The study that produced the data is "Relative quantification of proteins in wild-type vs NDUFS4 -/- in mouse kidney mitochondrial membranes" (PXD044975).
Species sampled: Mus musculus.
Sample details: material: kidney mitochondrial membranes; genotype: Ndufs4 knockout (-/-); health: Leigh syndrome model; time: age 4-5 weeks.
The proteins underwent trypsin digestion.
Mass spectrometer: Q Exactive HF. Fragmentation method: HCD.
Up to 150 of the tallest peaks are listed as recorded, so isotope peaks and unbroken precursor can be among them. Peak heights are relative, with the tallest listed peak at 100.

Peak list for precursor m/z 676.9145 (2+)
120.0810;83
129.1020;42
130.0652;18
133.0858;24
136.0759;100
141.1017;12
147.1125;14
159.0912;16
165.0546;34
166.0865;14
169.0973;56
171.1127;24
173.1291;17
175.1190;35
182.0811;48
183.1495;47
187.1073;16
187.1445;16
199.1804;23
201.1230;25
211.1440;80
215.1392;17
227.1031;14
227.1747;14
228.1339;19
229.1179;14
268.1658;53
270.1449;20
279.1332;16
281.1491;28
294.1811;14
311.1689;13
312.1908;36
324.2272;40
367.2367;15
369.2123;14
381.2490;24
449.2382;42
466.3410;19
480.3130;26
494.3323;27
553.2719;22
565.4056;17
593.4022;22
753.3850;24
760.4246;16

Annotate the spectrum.
  182.0811 y1
  281.1491 y2
  449.2382 y4
  760.4246 y7
  171.1127 b2
  367.2367 b4
  480.3130 b5
  593.4022 b6
  565.4056 a6
  268.1658 internal-PAV
  270.1449 internal-TPA
  294.1811 internal-PLT-H2O
  312.1908 internal-PLT
  324.2272 internal-PLL
  369.2123 internal-TPAV
  136.0759 imm. Y

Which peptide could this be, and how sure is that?
LGVPLLPLTPAVY
Match probability: 0.98

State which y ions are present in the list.
y1, y2, y4 and y7.

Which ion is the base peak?
Ion imm. Y is the peak at m/z 136.0759: the immonium ion of tyrosine.